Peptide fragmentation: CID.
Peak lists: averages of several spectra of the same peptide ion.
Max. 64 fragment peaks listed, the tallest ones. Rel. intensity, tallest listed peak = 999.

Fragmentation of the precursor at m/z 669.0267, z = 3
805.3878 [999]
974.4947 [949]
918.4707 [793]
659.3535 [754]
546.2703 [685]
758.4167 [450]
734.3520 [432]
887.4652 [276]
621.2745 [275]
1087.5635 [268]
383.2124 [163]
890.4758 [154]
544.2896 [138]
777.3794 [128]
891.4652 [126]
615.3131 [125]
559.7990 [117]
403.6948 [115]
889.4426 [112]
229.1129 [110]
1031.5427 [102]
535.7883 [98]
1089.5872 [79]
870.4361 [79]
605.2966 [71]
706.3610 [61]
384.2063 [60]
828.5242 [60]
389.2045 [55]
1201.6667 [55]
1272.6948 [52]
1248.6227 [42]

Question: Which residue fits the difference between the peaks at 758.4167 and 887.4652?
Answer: The gap is 129.0485, which matches glutamate (E), residue mass 129.0426.

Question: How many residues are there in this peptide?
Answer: 16 residues long.

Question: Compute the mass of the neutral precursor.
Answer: The m/z less the proton mass (1.00728), all multiplied by 3, is 2004.058 Da.

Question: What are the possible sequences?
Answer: RDYWLAIISEVLYAHR
Est. probability: 99%

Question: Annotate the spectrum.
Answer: 383.2124 y3, 546.2703 y4, 659.3535 y5, 758.4167 y6, 887.4652 y7, 974.4947 y8, 1087.5635 y9, 544.2896 y9^2+, 621.2745 b4, 734.3520 b5, 805.3878 b6, 918.4707 b7, 1031.5427 b8, 559.7990 b9^2+, 870.4361 y7-NH3, 535.7883 y9-NH3^2+, 615.3131 b10-H2O^2+, 706.3610 a5, 890.4758 a7, 229.1129 EV internal, 891.4652 a7 isotope

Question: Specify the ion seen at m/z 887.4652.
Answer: m/z 887.4652, ion y7, the last 7 residues (EVLYAHR), charge 1+.

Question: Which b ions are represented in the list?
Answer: b4, b5, b6, b7, b8 and b9.